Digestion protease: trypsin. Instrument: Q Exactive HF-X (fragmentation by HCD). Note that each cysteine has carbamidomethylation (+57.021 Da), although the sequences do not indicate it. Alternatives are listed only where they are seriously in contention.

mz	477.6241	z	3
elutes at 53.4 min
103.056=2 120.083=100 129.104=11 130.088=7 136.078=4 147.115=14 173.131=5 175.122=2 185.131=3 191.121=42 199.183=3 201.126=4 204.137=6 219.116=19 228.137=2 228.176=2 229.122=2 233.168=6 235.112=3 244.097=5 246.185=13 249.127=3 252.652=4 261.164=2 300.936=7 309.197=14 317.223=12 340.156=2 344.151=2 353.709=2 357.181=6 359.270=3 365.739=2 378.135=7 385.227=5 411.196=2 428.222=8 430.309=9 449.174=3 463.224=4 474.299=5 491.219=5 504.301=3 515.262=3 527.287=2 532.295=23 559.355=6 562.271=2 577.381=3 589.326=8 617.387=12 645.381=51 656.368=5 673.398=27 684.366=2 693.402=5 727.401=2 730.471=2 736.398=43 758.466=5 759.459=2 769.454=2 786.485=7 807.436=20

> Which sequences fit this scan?
LRDFLINELAVK
Confidence: firm, 99%

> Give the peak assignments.
120.083 -> Imm-F | 129.104 -> y1-H2O | 130.088 -> y1-NH3 | 147.115 -> y1 | 185.131 -> internal-LA | 228.137 -> internal-IN | 228.176 -> y2-H2O | 233.168 -> internal-FL-CO | 244.097 -> internal-NE | 246.185 -> y2 | 261.164 -> internal-FL | 317.223 -> y3 | 357.181 -> internal-INE | 385.227 -> b3 | 428.222 -> internal-NELA | 430.309 -> y4 | 504.301 -> a4 | 532.295 -> b4 | 559.355 -> y5 | 617.387 -> a5 | 645.381 -> b5 | 656.368 -> y6-NH3 | 673.398 -> y6 | 730.471 -> a6 | 758.466 -> b6 | 769.454 -> y7-NH3 | 786.485 -> y7

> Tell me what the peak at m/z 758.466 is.
Assignment for m/z 758.466: b6, i.e. the first 6 residues (LRDFLI), charge 1+.

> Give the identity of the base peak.
m/z 120.083: Imm-F, the immonium ion of phenylalanine.

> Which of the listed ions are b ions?
b3, b4, b5 and b6.